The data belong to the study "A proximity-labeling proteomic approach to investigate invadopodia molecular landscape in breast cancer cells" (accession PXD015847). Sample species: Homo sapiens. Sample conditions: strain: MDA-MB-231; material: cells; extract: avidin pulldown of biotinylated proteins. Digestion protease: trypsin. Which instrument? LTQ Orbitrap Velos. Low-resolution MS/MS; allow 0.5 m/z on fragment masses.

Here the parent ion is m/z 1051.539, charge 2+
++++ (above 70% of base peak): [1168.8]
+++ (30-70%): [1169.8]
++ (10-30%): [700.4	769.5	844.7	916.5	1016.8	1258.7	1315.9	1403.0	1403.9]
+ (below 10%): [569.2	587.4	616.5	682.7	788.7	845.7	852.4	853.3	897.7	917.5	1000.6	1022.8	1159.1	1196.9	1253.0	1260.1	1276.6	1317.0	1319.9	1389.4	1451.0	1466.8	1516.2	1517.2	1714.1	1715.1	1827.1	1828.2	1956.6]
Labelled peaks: 616.5 y5, 844.7 y7, 1000.6 y9, 1168.8 y11, 1315.9 y12, 1403.0 y13, 1516.2 y14, 587.4 b5, 700.4 b6, 1258.7 b12, 1827.1 b17, 569.2 b5-H2O, 682.7 b6-H2O, 769.5 b7-H2O, 916.5 b8-H2O, 845.7 y7 13C, 1169.8 y11 13C, 1317.0 y12 13C, 1403.9 y13 13C, 1828.2 b17 13C
Rank 1: (+27.99)-VQDSEISFPAGVEVQVLEK
Reliability: weak
Close rivals: VQDS(+27.99)EISFPAGVEVQVLEK - very weak
The doubt is over which residue is modified.
Source protein: SH3 and PX domain-containing protein 2A (SH3PXD2A, Q5TCZ1)
Species: Homo sapiens
Neutral mass: 2101.063 Da